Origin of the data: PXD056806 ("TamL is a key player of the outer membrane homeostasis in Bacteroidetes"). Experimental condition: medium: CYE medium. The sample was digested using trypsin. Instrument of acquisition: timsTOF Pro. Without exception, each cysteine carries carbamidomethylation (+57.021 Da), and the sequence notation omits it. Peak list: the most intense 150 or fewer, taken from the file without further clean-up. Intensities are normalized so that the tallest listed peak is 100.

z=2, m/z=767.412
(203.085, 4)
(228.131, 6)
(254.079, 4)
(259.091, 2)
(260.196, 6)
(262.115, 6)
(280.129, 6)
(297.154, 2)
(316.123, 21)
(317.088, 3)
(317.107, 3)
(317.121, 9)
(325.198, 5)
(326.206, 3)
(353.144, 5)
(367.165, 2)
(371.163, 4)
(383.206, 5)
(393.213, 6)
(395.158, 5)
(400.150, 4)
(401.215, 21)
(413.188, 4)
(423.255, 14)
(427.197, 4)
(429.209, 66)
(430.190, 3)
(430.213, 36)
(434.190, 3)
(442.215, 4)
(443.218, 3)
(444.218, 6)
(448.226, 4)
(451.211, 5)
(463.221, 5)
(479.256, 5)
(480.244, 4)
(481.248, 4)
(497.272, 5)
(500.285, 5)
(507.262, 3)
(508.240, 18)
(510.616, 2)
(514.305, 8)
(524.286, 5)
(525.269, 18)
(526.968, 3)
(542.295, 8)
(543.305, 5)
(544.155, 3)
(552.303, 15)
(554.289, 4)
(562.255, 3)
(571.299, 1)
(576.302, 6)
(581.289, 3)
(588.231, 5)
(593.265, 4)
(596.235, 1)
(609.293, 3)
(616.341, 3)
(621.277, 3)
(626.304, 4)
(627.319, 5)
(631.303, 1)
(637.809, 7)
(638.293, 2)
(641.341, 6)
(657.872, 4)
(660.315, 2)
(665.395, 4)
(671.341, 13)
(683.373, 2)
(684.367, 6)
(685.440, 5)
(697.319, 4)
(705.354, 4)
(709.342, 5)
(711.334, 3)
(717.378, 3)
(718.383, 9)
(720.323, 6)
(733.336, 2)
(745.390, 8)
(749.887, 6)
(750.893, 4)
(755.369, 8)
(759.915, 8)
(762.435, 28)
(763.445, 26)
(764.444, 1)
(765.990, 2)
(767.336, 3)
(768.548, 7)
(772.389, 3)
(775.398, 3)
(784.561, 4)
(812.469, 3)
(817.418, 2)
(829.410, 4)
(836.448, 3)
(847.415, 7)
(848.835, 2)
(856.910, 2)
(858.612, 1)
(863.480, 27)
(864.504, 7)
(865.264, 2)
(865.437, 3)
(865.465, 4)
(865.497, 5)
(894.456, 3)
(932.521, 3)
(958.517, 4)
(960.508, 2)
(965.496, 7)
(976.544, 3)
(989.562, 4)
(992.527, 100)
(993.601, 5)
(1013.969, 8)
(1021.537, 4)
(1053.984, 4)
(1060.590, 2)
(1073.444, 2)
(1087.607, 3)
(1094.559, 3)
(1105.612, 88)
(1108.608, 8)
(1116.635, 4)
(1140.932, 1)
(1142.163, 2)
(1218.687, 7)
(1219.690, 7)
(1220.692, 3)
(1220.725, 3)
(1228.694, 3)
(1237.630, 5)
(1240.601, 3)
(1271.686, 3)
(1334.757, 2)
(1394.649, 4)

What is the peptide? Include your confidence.
* SNNLLETPIEYLK	confident

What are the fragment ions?
260.196 y2; 316.123 b3; 401.215 a4; 423.255 y3; 429.209 b4; 430.213 b4 M+1; 524.286 b5-H2O; 525.269 b5-NH3; 542.295 b5; 552.303 y4; 657.872 y11-H2O²⁺; 665.395 y5; 671.341 b6; 755.369 b7-NH3; 762.435 y6; 763.445 y6 M+1; 764.444 y6 M+2; 772.389 b7; 863.480 y7; 965.496 b9-NH3; 992.527 y8; 1087.607 y9-H2O; 1105.612 y9; 1218.687 y10; 1219.690 y10 M+1; 1220.692 y10 M+2

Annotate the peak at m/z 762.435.
m/z 762.435 represents y6, namely the last 6 residues (PIEYLK), charge 1+.

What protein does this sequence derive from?
ATP-dependent DNA helicase RecG (BKM63_17665, A0A1J7CGK7), residues 2 to 14.

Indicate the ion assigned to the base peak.
Peak m/z 992.527 -> y8: the last 8 residues (ETPIEYLK), charge 1+.